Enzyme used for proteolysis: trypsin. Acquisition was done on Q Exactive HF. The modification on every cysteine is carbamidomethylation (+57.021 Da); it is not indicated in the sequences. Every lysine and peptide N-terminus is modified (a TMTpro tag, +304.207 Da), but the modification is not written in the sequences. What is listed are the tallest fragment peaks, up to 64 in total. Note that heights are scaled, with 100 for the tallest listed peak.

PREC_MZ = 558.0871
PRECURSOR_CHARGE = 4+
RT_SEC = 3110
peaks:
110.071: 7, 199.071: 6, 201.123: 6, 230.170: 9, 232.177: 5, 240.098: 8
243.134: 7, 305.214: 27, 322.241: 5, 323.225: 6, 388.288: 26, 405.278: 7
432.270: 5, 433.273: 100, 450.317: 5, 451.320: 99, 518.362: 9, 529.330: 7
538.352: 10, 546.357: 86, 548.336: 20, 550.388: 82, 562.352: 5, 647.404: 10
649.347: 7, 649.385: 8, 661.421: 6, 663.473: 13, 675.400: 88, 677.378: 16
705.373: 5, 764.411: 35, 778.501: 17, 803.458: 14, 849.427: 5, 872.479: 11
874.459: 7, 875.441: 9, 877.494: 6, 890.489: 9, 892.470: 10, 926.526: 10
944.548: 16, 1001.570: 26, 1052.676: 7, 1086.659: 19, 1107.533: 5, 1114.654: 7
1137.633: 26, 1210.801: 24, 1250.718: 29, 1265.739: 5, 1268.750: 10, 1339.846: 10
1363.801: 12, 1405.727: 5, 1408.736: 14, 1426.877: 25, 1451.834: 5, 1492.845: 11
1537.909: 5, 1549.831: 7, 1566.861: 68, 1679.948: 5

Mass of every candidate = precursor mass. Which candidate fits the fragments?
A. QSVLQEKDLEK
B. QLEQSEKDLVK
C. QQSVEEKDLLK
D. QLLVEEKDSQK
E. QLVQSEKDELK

QLEQSEKDLVK, candidate B. The b and y ion matches total 2 for A, 15 for B, 2 for C, 3 for D and 3 for E.

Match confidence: 0.99
Marked peaks: y1+ (451.320) | y2+ (550.388) | y3+ (663.473) | y4+ (778.501) | y5+ (1210.801) | y6+ (1339.846) | y7+ (1426.877) | b1+ (433.273) | b2+ (546.357) | b3+ (675.400) | b4+ (803.458) | b5+ (890.489) | b7+ (1451.834) | b8+ (1566.861) | b9+ (1679.948) | y6-H2O++ (661.421) | y8-NH3+ (1537.909) | b2-NH3+ (529.330) | b5-H2O+ (872.479) | b8-NH3+ (1549.831) | a1+ (405.278) | a2+ (518.362) | a3+ (647.404) | internal-LE (243.134) | internal-KD (548.336) | internal-EK (562.352) | internal-SEK (649.385) | internal-EKD (677.378) | internal-SEKD (764.411) | intact tag (305.214)
Probable second peptide in the scan: HRPEALELLEAQSK/4 at m/z 558.08, with y2+ (538.352) | b7+ (1137.633) | b8+ (1250.718) | b9+ (1363.801) | b10+ (1492.845)